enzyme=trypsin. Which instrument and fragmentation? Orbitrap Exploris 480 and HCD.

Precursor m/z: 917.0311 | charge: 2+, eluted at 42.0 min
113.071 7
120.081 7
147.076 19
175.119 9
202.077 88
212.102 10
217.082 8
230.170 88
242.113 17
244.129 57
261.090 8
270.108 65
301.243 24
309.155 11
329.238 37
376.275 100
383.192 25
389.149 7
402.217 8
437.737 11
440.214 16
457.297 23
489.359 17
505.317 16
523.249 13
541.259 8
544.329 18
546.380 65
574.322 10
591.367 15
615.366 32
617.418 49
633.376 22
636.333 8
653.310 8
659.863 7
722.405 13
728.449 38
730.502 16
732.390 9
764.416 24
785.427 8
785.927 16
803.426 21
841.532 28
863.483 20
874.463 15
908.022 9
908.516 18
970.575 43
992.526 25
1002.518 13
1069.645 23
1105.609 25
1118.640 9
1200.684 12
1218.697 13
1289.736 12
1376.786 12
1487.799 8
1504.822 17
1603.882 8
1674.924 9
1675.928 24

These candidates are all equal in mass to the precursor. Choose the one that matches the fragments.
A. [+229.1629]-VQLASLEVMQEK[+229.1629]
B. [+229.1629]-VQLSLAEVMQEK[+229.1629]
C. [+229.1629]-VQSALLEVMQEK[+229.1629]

C fits best. In terms of matched b and y ions, the counts are 16 for A, 14 for B and 19 for C.

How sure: 0.99
Fragment matches: 376.275 -> y1 +K[+229.1629] | 505.317 -> y2 +E | 633.376 -> y3 +Q | 764.416 -> y4 +M | 863.483 -> y5 +V | 992.526 -> y6 +E | 1105.609 -> y7 +L | 1218.697 -> y8 +L | 1289.736 -> y9 +A | 1504.822 -> y11 +QS | 329.238 -> b1 +[+229.1629]-V | 457.297 -> b2 +Q | 544.329 -> b3 +S | 615.366 -> b4 +A | 728.449 -> b5 +L | 841.532 -> b6 +L | 970.575 -> b7 +E | 1069.645 -> b8 +V | 1200.684 -> b9 +M | 1487.799 -> y11-NH3 | 301.243 -> a1 | 908.022 -> precursor-H2O^2+ | 908.516 -> precursor-NH3^2+ | 389.149 -> MQE internal | 230.170 -> tag ion